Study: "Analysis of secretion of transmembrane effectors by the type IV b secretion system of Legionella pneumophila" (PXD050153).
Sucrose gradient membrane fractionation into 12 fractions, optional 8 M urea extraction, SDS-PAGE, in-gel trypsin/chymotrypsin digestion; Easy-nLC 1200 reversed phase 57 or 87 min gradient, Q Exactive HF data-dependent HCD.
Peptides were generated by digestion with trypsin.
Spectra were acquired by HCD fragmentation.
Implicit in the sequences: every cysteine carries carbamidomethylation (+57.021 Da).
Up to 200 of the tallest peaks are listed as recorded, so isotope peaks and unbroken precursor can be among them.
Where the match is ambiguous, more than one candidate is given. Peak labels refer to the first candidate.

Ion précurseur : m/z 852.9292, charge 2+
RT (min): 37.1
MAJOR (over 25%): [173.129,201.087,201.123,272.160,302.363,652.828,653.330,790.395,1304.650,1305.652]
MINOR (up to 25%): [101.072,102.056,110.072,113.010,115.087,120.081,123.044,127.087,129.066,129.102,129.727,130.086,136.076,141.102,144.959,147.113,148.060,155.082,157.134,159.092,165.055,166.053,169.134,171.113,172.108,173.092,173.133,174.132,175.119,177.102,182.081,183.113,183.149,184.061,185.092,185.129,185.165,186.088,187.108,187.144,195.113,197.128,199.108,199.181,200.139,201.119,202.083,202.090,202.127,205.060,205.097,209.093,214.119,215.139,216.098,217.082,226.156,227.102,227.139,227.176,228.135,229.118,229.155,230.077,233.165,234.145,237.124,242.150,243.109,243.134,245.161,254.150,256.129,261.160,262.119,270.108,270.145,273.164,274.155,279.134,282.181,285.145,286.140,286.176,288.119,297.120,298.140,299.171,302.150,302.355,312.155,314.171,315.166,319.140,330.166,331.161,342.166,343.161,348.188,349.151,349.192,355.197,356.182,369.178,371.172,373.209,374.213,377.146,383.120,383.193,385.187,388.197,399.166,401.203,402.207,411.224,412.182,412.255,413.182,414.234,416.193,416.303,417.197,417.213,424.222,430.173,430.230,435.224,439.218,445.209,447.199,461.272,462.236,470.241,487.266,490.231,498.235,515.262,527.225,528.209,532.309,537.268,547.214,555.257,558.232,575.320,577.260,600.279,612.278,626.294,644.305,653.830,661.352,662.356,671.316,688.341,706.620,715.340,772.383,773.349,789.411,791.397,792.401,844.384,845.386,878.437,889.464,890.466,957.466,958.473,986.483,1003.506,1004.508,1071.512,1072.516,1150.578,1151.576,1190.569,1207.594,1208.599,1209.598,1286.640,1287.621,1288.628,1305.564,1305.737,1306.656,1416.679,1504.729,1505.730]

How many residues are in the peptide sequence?
16 amino acid residues.

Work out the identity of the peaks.
102.056 is E immonium, 120.081 is F immonium, 127.087 is PG-28 internal, 129.102 is y_1-18, 130.086 is y_1-17, 147.113 is y_1, 155.082 is PG internal, 157.134 is IA-28 internal, 173.092 is AE-28 internal, 173.129 is a_2, 174.132 is a_2 isotope, 177.102 is GF-28 internal, 183.113 is b_2-18, 185.129 is IA internal, 199.108 is EP-28 internal, 200.139 is LN-28 internal, 201.087 is AE internal, 201.123 is b_2, 202.083 is NS internal, 202.127 is b_2 isotope, 205.097 is GF internal, 209.093 is EP-18 internal, 214.119 is NV internal, 227.102 is EP internal, 228.135 is LN internal, 229.118 is VQ[Deamidated] internal, 234.145 is y_2, 254.150 is b_3-18, 262.119 is FN internal, 272.160 is b_3, 273.164 is b_3 isotope, 298.140 is AEP internal, 299.171 is ALN internal, 302.150 is PGF internal, 314.171 is IAE internal, 315.166 is LNS internal, 319.140 is GFN internal, 331.161 is y_3-17, 343.161 is NVQ[Deamidated] internal, 348.188 is y_3, 349.192 is y_3 isotope, 373.209 is a_4, 374.213 is a_4 isotope, 383.193 is b_4-18, 401.203 is b_4, 402.207 is b_4 isotope, 411.224 is IAEP internal, 416.193 is PGFN internal, 417.197 is PGFN internal isotope, 461.272 is y_4, 490.231 is FNVQ[Deamidated] internal, 515.262 is PGFNV internal, 532.309 is y_5, 537.268 is b_6-18, 644.305 is PGFNVQ[Deamidated] internal, 652.828 is y_12^2+, 653.330 is y_12^2+ isotope, 653.830 is y_12^2+ 2nd isotope, 661.352 is y_6, 662.356 is y_6 isotope, 772.383 is y_7-18, 790.395 is y_7, 791.397 is y_7 isotope, 792.401 is y_7 2nd isotope, 889.464 is y_8, 890.466 is y_8 isotope, 986.483 is y_9-17, 1003.506 is y_9, 1004.508 is y_9 isotope, 1150.578 is y_10, 1151.576 is y_10 isotope, 1190.569 is y_11-17, 1207.594 is y_11, 1208.599 is y_11 isotope, 1209.598 is y_11 2nd isotope, 1286.640 is y_12-18, 1287.621 is y_12-17, 1288.628 is y_12-17 isotope, 1304.650 is y_12, 1305.652 is y_12 isotope, 1306.656 is y_12 2nd isotope, 1504.729 is y_14, 1505.730 is y_14 isotope

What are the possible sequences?
#1 SIAEPGFNVQ[Deamidated]EALNSK 99%

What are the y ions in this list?
y1, y2, y3, y4, y5, y6, y7, y8, y9, y10, y11, y12 and y14.

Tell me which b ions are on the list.
b2, b3 and b4.

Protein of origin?
NADH-quinone oxidoreductase (JBJ86_04390, A0AAN5PEI8), residues 533 to 548; the same sequence is also encoded elsewhere (other genes: 1).